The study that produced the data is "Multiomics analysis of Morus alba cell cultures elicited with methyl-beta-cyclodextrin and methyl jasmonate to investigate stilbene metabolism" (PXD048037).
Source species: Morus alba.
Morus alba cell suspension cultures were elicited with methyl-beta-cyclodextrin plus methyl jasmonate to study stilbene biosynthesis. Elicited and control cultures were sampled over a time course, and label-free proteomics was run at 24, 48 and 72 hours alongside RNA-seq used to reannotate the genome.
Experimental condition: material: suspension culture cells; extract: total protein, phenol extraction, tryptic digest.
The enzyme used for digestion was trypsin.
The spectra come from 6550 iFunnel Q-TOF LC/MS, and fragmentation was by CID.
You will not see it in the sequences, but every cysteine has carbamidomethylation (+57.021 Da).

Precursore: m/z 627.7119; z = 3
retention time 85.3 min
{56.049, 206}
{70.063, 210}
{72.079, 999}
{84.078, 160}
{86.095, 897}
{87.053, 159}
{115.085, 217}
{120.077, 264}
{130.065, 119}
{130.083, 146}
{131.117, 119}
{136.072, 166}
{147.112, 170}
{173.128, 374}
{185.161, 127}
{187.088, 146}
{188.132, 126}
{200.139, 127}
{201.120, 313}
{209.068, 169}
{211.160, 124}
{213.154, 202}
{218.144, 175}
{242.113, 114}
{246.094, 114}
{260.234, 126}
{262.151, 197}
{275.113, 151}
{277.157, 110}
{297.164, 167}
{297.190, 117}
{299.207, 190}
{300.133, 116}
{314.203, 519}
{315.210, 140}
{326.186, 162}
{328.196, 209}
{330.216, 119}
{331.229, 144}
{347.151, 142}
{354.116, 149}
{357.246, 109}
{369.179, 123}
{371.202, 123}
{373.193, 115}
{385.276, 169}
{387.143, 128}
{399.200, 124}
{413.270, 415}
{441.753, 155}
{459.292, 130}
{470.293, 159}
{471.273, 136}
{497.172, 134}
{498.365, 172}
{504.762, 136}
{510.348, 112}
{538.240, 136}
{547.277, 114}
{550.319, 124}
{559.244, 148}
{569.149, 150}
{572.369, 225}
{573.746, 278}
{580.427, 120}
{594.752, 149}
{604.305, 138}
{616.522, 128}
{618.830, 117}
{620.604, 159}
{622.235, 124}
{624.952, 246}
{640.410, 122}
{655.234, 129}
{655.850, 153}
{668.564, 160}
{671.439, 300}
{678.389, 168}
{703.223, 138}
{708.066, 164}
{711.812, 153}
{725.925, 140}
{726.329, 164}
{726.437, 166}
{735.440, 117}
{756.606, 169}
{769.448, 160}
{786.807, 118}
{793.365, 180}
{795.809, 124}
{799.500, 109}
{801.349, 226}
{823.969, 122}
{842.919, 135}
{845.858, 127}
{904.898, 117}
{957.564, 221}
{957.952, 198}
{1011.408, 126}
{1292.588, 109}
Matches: {"SLLVLGGAGGVGTQVIQLAK": "almost certain, 99%"}
Modifications: none
Chemical formula: C84H149N23O25
Calculated mass: 1880.1095 Da
Precursor mass error: +2.3 ppm
Protein match: Quinone oxidoreductase-like protein (L484_020496, W9S0J5)
Location: 166-185
Order taken from the database: S1-L2, A8-V11, G12-T13
Matched peaks: 72.079 is Imm-V, 86.095 is Imm-L/I, 130.083 is y1-17, 147.112 is y1, 173.128 is a2, 200.139 is y2-18, 201.120 is b2, 218.144 is y2, 314.203 is b3, 331.229 is y3, 385.276 is a4, 413.270 is b4, 459.292 is y4, 470.293 is y9-18^2, 572.369 is y5, 640.410 is b7, 671.439 is y6, 678.389 is y15^2, 725.925 is y16-18^2, 799.500 is y7, 957.564 is y9